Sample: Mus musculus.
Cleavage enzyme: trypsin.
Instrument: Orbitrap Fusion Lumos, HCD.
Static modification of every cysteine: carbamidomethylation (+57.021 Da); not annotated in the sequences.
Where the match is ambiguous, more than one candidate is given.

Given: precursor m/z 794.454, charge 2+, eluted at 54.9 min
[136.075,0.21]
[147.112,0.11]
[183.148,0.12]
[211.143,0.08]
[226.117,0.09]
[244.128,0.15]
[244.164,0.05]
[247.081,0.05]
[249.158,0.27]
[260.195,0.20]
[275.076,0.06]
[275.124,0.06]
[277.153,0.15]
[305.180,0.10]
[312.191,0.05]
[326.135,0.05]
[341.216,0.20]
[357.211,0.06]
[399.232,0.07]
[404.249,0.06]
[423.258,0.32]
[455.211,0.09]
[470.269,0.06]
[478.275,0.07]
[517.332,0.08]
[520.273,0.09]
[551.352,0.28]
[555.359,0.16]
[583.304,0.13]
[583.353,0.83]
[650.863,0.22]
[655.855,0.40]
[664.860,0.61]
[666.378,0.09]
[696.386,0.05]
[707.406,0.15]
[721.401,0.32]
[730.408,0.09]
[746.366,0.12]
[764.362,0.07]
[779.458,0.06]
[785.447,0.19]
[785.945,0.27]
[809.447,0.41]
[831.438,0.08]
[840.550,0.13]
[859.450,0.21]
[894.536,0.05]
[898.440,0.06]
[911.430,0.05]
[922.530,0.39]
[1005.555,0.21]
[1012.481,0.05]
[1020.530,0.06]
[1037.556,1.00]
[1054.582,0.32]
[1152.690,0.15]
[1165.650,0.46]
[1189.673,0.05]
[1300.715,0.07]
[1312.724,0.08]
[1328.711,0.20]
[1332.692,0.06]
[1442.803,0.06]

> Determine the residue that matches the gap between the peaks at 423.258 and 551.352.
The step is 128.094; lysine (K) has residue mass 128.095 and matches it.

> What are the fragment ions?
y1 +K (147.112), y2 +L (260.195), y3 +Y (423.258), y4 +K (551.352), y5 +D (666.378), y6 +I (779.458), y8 +PQ(deam) (1005.555), y10 +AI (1189.673), b3 +RIE (399.232), b4 +A (470.269), b5 +I (583.353), b7 +PQ(deam) (809.447), b8 +I (922.530), b9 +D (1037.556), b10 +K (1165.650), b11 +Y (1328.711), b11++ (664.860), b12++ +L (721.401), y11-H2O (1300.715), y11-H2O++ (650.863), y12-H2O++ (707.406), b9-NH3 (1020.530), b11-H2O++ (655.855), a5 (555.359), a8 (894.536), precursor-H2O++ (785.447), precursor-NH3++ (785.945), internal-IP-CO (183.148), internal-IP (211.143), internal-DK (244.128), internal-YL-CO (249.158), internal-YL (277.153), internal-IDK (357.211), internal-PQ(deam)ID (455.211), internal-IDKY (520.273), internal-PQ(deam)IDK (583.304), internal-PQ(deam)IDKY (746.366), imm Y (136.075)

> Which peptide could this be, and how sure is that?
RIEAIPQ(deam)IDKYLK, confident, 98%

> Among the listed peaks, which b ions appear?
b3, b4, b5, b7, b8, b9, b10, b11 and b12.